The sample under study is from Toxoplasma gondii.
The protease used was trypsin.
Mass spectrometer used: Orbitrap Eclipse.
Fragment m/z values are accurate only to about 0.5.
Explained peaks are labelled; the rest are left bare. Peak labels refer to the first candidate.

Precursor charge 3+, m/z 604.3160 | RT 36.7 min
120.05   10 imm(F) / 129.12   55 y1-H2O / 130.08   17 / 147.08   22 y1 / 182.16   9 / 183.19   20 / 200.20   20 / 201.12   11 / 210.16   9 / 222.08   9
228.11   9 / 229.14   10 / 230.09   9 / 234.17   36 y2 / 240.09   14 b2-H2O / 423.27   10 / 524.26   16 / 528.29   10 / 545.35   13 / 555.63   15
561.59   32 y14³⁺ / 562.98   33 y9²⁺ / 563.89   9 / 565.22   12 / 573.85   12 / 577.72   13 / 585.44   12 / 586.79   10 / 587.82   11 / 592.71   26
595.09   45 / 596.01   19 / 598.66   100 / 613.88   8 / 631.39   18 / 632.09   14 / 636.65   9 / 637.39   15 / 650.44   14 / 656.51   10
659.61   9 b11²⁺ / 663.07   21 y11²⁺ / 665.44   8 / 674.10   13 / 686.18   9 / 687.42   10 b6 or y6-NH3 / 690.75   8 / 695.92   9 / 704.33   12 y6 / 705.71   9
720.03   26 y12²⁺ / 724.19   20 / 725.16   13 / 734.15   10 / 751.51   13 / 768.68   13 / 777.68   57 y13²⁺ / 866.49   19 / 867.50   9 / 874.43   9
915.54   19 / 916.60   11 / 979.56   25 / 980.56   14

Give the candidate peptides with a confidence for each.
1. EKDNEATYRPIFISK - secure, 98%

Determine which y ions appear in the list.
y1, y2, y6, y9, y11, y12, y13 and y14.